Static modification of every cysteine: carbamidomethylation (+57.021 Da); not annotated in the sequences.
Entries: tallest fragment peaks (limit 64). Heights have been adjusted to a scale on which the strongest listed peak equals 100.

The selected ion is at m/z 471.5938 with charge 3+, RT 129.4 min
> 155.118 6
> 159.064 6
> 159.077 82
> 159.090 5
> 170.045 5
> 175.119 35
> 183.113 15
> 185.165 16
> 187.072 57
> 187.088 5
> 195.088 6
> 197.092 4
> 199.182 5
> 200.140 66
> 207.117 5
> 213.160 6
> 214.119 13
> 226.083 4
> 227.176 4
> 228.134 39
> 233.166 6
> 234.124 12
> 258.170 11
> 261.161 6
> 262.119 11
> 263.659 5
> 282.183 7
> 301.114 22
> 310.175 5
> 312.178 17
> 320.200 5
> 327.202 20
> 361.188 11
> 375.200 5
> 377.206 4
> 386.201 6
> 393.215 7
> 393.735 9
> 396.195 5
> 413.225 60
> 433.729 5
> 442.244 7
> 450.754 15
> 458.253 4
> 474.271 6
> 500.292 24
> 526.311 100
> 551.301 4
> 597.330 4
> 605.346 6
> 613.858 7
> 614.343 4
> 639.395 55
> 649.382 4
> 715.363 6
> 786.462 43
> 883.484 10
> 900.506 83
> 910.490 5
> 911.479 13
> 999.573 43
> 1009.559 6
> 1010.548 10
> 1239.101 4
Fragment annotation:
- 175.119: y1 +R
- 312.178: y2 +H
- 413.225: y3 +T
- 207.117: y3++
- 526.311: y4 +L
- 263.659: y4++
- 639.395: y5 +L
- 320.200: y5++
- 786.462: y6 +F
- 393.735: y6++
- 900.506: y7 +N
- 450.754: y7++
- 999.573: y8 +V
- 500.292: y8++
- 613.858: y10++ +NL
- 187.072: b2 +GE
- 301.114: b3 +N
- 883.484: y7-NH3
- 442.244: y7-NH3++
- 605.346: y10-NH3++
- 159.077: a2
- 185.165: int LV-CO
- 199.182: int LL-CO
- 200.140: int NL-CO
- 213.160: int LV
- 214.119: int VN
- 227.176: int LL
- 228.134: int NL
- 233.166: int FL-CO
- 234.124: int NF-CO
- 261.161: int FL
- 262.119: int NF
- 327.202: int NLV
- 361.188: int VNF
- 474.271: int LVNF
Leading candidate: GENLVNFLLTHR
Est. probability: 0.99
PTMs: none
Molecular formula: C63H101N19O18
Theoretical neutral mass: 1411.7572 Da
Matched intensity: 84%
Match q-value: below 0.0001
Species: Aquifex aeolicus
Neutral mass: 1411.760 Da

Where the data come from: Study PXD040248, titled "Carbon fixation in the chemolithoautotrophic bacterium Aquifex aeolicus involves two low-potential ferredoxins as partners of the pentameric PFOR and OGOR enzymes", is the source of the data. Organism: Aquifex aeolicus. Experimental condition: strain: VF5; material: cells; medium: SME mineral medium with thiosulfate under H2/CO2; time: late exponential phase; extract: total protein extract (5% SDS), S-Trap digestion. Proteins were subjected to digestion with trypsin. Mass spectrometer Q Exactive, fragmentation HCD.